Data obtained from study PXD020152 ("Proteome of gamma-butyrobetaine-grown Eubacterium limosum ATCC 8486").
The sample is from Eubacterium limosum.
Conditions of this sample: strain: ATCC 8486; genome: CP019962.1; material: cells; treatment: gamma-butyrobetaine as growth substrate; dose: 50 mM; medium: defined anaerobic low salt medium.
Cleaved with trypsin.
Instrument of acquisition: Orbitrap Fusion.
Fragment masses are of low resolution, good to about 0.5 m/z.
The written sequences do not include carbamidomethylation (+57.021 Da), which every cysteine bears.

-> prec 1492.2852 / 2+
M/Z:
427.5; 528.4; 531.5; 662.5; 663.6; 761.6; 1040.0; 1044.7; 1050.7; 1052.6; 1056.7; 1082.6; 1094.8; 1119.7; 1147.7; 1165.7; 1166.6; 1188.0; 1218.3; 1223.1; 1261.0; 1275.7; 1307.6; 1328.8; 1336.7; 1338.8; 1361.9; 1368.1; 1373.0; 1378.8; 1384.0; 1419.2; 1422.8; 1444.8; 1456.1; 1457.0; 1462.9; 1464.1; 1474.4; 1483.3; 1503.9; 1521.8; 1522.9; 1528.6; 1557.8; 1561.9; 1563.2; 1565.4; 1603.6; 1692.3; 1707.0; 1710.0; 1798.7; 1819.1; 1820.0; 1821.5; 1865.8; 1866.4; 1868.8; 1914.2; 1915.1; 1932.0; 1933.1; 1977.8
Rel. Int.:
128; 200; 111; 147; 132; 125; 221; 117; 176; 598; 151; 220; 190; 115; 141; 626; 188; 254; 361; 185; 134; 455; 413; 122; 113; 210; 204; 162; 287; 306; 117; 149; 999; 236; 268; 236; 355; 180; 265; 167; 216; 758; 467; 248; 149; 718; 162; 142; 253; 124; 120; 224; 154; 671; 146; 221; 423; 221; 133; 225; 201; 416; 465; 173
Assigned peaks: y6 662.5 | y10 1119.7 | y12 1275.7 | y13 1422.8 | y14 1521.8 | y17 1819.1 | y18 1932.0 | y27²⁺ 1378.8 | b11 1052.6 | b12 1165.7 | b15 1462.9 | b16 1561.9 | b27²⁺ 1361.9 | y14-H2O 1503.9 | b12-H2O 1147.7 | b15-H2O 1444.8 | y7 or y14²⁺ 761.6 | b24²⁺ or y11 1218.3 | prec-H2O²⁺ 1483.3 | b12 M+1 1166.6 | b15 M+1 1464.1 | y14 M+1 1522.9 | y17 M+1 1820.0 | y18 M+1 1933.1
Top hit: KVVISAPAGNDLPTVVFGVNEDVLTADDK
Chance of being right: 0.90
Modifications: none
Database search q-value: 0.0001
Measured neutral mass: 2982.556 Da
Order not shown by the fragments: K1-V2, V3-D11, P13-V15, G18-V19, N20-V23, L24-D27, D28-K29